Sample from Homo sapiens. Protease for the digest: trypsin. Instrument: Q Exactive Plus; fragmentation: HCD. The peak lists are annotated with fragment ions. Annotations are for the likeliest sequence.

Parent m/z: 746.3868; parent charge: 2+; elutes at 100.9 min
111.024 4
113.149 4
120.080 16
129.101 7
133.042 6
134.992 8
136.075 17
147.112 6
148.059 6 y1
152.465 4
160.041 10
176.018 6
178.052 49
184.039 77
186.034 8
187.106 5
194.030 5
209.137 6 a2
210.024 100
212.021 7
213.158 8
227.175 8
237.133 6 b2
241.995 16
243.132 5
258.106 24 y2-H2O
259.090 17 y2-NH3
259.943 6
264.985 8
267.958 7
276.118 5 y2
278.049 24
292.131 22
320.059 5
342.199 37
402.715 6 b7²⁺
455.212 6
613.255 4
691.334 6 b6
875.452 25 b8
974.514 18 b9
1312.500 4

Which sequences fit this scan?
1. HVPEEVLAVLEQE | firm, 99%

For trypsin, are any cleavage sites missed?
Count: 0.

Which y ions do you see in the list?
y1 and y2.

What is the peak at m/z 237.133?
m/z 237.133: b2, the first 2 residues (HV), charge 1+.